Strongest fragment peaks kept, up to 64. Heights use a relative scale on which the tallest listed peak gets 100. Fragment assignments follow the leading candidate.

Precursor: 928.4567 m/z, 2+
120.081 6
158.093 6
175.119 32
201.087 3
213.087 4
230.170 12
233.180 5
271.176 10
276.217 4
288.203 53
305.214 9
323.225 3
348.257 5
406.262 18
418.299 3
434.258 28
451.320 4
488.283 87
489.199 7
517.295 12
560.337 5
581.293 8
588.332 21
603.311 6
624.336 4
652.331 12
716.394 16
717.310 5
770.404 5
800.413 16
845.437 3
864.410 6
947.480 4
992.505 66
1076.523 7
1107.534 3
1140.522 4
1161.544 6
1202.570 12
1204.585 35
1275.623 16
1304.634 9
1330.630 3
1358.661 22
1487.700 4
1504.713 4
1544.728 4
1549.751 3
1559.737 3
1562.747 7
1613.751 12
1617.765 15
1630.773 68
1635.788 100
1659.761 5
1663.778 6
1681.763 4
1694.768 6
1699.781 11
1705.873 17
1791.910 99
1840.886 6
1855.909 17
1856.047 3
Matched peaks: {"y1 +R": 175.12, "y2 +L": 288.20, "y4 +AE": 488.28, "y5 +D": 603.31, "y6 +L": 716.39, "y7 +E": 845.44, "y8 +F": 992.51, "y9 +D": 1107.53, "y10 +P": 1204.59, "y11 +A": 1275.62, "b1 +(tmtpro)-E": 434.26, "b2 +M(ox)": 581.29, "b3 +A": 652.33, "b5 +PD": 864.41, "b7 +FE": 1140.52, "y1-NH3": 158.09, "y2-NH3": 271.18, "y12-CH4SO": 1358.66, "b2-CH4SO": 517.30, "b3-CH4SO": 588.33, "b5-CH4SO": 800.41, "b6-CH4SO": 947.48, "b7-CH4SO": 1076.52, "b9-CH4SO": 1304.63, "b11-CH4SO": 1504.71, "b12-H2O": 1663.78, "a1": 406.26, "a3": 624.34, "prec": 1855.91, "internal-AE": 201.09, "internal-PD": 213.09, "internal-PDFE": 489.20, "internal-PDFELD": 717.31, "immonium F": 120.08, "whole tag": 305.21}
What it could be:
1) (tmtpro)-EM(ox)APDFELDAELR - secure
Elemental formula: C74[13C]7H127N17[15N]2O28S | Calculated monoisotopic mass: 1854.8994 Da | Mass error: -0.3 ppm | Intensity explained: 57% | Cleavages seen: 11 of 12 | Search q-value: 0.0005 | Protein match: Titin (TTN, Q8WZ42) | Position in protein: 21698-21710 | Measured neutral mass: 1854.899 Da | Residues the ladder does not order: A10-E11

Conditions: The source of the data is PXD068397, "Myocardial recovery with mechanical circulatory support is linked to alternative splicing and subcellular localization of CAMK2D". Organism(s): Homo sapiens. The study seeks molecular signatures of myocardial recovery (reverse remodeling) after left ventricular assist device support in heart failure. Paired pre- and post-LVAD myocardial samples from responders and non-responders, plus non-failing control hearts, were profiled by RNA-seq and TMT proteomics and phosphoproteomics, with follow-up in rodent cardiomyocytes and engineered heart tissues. The proteins underwent trypsin digestion. Source instrument: Q Exactive HF-X. Fragment m/z values are singly charged equivalents where a charge could be assigned, and as recorded otherwise.